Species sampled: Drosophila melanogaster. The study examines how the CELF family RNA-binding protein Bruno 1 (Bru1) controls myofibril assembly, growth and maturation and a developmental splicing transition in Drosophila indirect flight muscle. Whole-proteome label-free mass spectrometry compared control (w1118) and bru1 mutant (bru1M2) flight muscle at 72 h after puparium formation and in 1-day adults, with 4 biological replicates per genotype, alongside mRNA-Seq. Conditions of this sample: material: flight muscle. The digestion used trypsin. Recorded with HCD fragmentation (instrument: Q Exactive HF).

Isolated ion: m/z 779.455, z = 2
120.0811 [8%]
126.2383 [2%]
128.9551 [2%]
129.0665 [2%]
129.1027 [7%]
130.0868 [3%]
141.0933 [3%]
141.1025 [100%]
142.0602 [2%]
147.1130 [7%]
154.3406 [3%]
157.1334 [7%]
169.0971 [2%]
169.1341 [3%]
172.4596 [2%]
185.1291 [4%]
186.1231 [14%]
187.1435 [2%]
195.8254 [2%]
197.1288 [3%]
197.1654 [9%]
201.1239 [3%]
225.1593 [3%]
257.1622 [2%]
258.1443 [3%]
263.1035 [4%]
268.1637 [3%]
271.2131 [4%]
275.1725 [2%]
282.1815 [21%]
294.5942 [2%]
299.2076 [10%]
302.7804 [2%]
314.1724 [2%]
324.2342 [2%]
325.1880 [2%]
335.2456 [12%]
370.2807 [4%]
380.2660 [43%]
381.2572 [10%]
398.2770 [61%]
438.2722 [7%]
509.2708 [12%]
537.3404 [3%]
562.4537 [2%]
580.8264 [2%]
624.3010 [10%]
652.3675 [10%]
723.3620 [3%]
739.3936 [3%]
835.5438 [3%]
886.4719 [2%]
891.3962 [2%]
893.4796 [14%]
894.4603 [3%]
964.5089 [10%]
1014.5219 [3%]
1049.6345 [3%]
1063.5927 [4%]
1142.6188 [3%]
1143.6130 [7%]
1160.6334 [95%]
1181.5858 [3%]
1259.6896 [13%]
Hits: {"K[+57.0215]LVPVAGLVDSFQK": 0.65, "[+57.0215]-KLVPVAGLVDSFQK": 0.25}
Protein: ATP synthase subunit d, mitochondrial (ATPsynD, Q24251) | Residues: 59-72 | Species: Drosophila melanogaster | Observed mass: 1556.895 Da
Explained peaks (best match): 120.0811 = imm F; 129.0665 = AG internal; 129.1027 = y1-H2O; 130.0868 = y1-NH3; 147.1130 = y1; 169.1341 = VP-CO internal; 197.1288 = VP internal; 257.1622 = y2-H2O; 258.1443 = y2-NH3; 268.1637 = PVA internal; 271.2131 = a2; 275.1725 = y2; 282.1815 = b2-NH3; 299.2076 = b2; 325.1880 = PVAG internal; 370.2807 = a3; 380.2660 = b3-H2O; 381.2572 = b3-NH3; 398.2770 = b3; 438.2722 = PVAGL internal; 509.2708 = y4; 537.3404 = PVAGLV internal; 580.8264 = y11++; 624.3010 = y5; 723.3620 = y6; 835.5438 = b8; 893.4796 = y8; 964.5089 = y9; 1049.6345 = b10; 1063.5927 = y10; 1142.6188 = y11-H2O; 1143.6130 = y11-NH3; 1160.6334 = y11; 1259.6896 = y12